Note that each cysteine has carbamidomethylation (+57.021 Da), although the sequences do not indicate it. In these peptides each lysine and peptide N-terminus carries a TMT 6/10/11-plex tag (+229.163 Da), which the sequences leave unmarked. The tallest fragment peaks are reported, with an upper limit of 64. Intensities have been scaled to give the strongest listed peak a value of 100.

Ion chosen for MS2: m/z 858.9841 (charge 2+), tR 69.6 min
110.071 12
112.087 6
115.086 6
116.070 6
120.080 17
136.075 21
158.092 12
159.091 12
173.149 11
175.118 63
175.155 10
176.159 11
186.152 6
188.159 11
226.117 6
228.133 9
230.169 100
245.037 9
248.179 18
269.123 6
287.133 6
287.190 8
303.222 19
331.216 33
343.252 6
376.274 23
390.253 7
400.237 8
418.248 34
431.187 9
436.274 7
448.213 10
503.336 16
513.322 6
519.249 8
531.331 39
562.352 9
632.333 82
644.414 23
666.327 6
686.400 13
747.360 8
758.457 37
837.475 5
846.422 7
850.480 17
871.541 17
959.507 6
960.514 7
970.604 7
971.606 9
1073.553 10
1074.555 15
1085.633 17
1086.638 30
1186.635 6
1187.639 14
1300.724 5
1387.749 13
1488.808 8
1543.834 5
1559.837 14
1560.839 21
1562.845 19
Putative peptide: TSLLNLVDLAGSER 99%
PTMs: only the fixed ones | Elemental formula: C71[13C]4H130N19[15N]O25 | Precursor error: -4.9 ppm | Explained intensity: 59% | Bond coverage: 11 of 13 | Residues whose order the peaks leave open: G11-E13
Interpreted peaks: y_1 at 175.118; y_4 at 448.213; y_5 at 519.249; y_6 at 632.333; y_7 at 747.360; y_8 at 846.422; y_9 at 959.507; y_10 at 1073.553; y_11 at 1186.635; b_1 at 331.216; b_2 at 418.248; b_3 at 531.331; b_4 at 644.414; b_5 at 758.457; b_6 at 871.541; b_7 at 970.604; b_8 at 1085.633; y_1-NH3 at 158.092; y_2-NH3 at 287.133; y_4-NH3 at 431.187; b_2-H2O at 400.237; b_3-H2O at 513.322; a_1 at 303.222; a_2 at 390.253; a_3 at 503.336; int(LN) at 228.133; Imm-R-NH3 at 112.087; cleaved tag at 230.169

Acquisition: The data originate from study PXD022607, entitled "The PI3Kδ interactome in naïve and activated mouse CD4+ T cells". The sample analysed here came from Mus musculus. Sample conditions: material: CD4+ T cell blasts; extract: streptavidin affinity purification; mixed: p110δ-AviTag vs control pull-down, unstimulated vs TCR-stimulated. Proteins were proteolysed with trypsin. Fragment spectra were generated by HCD and measured on Q Exactive Plus.